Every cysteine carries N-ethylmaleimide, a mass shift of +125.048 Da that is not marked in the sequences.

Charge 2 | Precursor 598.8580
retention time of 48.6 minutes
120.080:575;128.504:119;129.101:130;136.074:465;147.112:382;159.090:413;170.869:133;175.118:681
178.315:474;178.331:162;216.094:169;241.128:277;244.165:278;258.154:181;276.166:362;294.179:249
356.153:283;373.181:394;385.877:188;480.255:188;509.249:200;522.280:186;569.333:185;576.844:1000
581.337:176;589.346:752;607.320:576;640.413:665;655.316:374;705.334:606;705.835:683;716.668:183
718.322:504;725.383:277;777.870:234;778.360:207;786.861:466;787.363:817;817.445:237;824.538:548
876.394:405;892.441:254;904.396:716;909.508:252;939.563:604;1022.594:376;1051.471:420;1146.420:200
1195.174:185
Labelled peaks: y1+ +R at 175.12 | y6+ at 640.41 | y8+ +LA at 824.54 | y9+ +D at 939.56 | b2+ +TR at 258.15 | b3+ +D at 373.18 | b7+ at 725.38 | b9+ +LA at 909.51 | b10+ +L at 1022.59 | b2-NH3+ at 241.13 | b3-NH3+ at 356.15
Assignment: TRDLAPALALR [99%]
Mods: none | Calculated monoisotopic mass: 1195.7037 Da | Precursor mass error: -1.9 ppm | Matched intensity: 25% | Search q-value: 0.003 | Neutral mass: 1195.701 Da | Order taken from the database: T1-R2, L4-A5, P6-A7, L8-A9

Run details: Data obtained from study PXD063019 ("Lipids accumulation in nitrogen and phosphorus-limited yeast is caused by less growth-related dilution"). Organisms in this study: Yarrowia lipolytica and Rhodotorula toruloides. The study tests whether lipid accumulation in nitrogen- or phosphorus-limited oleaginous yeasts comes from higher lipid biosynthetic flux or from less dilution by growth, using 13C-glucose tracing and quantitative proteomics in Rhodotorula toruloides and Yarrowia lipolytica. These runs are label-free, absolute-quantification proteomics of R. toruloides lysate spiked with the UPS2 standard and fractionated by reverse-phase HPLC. Conditions of this sample: strain: IFO0880; material: cells; method: label-free data-dependent acquisition, Orbitrap Fusion Lumos. Proteins were proteolysed with trypsin. Fragmentation was carried out by HCD.